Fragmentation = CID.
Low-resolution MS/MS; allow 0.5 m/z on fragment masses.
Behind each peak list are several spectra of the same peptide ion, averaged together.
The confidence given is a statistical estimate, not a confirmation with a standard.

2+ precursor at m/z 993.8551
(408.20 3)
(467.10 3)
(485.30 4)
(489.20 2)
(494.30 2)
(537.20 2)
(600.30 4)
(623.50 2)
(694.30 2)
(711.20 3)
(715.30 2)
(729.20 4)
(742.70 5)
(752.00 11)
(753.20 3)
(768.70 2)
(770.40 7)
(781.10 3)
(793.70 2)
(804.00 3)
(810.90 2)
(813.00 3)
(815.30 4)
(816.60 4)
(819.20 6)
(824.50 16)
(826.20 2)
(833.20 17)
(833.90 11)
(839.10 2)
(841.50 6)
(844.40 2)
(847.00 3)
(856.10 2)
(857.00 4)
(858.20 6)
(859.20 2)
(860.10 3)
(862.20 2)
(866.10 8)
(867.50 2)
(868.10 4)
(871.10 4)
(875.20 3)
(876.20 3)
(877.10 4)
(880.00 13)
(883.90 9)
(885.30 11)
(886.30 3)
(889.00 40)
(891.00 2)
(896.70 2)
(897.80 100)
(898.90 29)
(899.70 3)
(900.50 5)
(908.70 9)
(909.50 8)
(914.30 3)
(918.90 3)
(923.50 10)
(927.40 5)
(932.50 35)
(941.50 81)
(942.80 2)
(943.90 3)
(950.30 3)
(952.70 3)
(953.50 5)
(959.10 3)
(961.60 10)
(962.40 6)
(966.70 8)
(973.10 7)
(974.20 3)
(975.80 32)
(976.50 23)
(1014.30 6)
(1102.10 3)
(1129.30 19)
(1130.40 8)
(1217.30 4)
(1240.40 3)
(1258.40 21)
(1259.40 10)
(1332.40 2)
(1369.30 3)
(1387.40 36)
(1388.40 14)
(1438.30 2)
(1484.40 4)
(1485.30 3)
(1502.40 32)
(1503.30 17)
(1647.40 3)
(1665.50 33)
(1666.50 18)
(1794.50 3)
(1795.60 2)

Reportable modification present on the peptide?
Reportable modification: yes; oxidation on M7.

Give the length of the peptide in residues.
17 residues.

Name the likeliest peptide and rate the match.
GLGEHEM[+15.9949]DEDEEDYESS 99%

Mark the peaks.
m/z 729.20: y6
m/z 858.20: y7
m/z 1217.30: y10
m/z 908.70: y15 2+
m/z 494.30: b5
m/z 885.30: b8
m/z 1014.30: b9
m/z 1129.30: b10
m/z 1258.40: b11
m/z 1387.40: b12
m/z 1502.40: b13
m/z 1665.50: b14
m/z 833.20: b14 2+
m/z 1794.50: b15
m/z 897.80: b15 2+
m/z 941.50: b16 2+
m/z 467.10: y4-H2O
m/z 711.20: y6-H2O
m/z 1240.40: b11-H2O
m/z 1484.40: b13-H2O
m/z 1647.40: b14-H2O
m/z 932.50: b16-H2O 2+
m/z 859.20: y7 iso1
m/z 886.30: b8 iso1
m/z 1130.40: b10 iso1
m/z 1259.40: b11 iso1
m/z 1388.40: b12 iso1
m/z 1485.30: b13-H2O iso1
m/z 1503.30: b13 iso1
m/z 1666.50: b14 iso1
m/z 1795.60: b15 iso1

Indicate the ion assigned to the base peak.
mz=897.80; ion=b15 2+; description=the first 15 residues (GLGEHEMDEDEEDYE), charge 2+

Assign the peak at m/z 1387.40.
m/z 1387.40 is b12: the first 12 residues (GLGEHEMDEDEE), charge 1+.